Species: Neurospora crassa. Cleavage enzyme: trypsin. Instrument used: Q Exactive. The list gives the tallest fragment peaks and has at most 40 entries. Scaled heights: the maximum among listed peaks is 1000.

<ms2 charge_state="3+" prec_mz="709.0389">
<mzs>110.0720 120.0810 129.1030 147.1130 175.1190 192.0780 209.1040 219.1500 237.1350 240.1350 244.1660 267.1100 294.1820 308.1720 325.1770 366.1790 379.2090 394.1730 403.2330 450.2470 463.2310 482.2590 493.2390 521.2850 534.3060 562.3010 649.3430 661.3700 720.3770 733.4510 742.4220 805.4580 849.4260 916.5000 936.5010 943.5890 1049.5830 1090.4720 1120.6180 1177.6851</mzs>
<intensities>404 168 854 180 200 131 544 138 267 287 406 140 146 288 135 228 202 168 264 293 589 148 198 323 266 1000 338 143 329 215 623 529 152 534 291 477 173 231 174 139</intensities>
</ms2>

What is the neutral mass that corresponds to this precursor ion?
2124.095 Da, found by subtracting 1.00728 from the m/z and multiplying the difference by 3.

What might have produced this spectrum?
AHVAAAQAEDGSLVPVEHVPK
Estimated confidence: 99%

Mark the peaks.
110.0720: H immonium; 129.1030: y_1-H2O+; 147.1130: y_1+; 209.1040: b_2+; 244.1660: y_2+; 308.1720: b_3+; 325.1770: b_7++; 366.1790: internal-VEH; 379.2090: b_4+; 403.2330: y_7++; 450.2470: b_5+; 463.2310: internal-PVEH; 521.2850: b_6+; 562.3010: internal-PVEHV; 649.3430: b_7+; 720.3770: b_8+; 805.4580: y_7+; 849.4260: b_9+

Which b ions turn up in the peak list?
b2, b3, b4, b5, b6, b7, b8 and b9.